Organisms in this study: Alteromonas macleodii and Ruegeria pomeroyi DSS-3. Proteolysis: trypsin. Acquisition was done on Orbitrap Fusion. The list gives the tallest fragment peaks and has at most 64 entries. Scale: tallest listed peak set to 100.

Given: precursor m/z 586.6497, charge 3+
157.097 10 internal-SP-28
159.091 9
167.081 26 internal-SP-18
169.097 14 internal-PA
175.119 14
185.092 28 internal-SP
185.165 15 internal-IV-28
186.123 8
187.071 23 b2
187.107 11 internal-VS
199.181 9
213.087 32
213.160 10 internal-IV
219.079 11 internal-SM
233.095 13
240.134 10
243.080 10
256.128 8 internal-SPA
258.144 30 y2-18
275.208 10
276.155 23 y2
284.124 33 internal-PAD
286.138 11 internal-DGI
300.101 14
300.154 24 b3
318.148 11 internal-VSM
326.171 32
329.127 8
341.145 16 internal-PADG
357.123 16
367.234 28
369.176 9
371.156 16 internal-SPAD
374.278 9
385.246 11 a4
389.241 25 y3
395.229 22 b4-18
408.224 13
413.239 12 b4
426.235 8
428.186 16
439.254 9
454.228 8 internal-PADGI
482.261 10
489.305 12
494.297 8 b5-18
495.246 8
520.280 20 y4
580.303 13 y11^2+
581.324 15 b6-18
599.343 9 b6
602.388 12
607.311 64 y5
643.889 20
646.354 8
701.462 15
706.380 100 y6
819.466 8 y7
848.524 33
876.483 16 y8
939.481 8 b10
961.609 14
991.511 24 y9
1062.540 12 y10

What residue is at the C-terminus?
K, lysine.

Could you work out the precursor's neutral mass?
1756.927 Da, found by subtracting 1.00728 from the m/z and multiplying the difference by 3.

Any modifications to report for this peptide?
No, there is none to report.

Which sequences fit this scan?
EGLIVSPADGIVSMIEK
ID confidence: 99%
Probable second peptide in the scan: EMGGVPDLLFVIDVKK (3+, m/z 587.33): y2 275.208, y3 374.278, y4 489.305, y5 602.388, y7 848.524, y8 961.609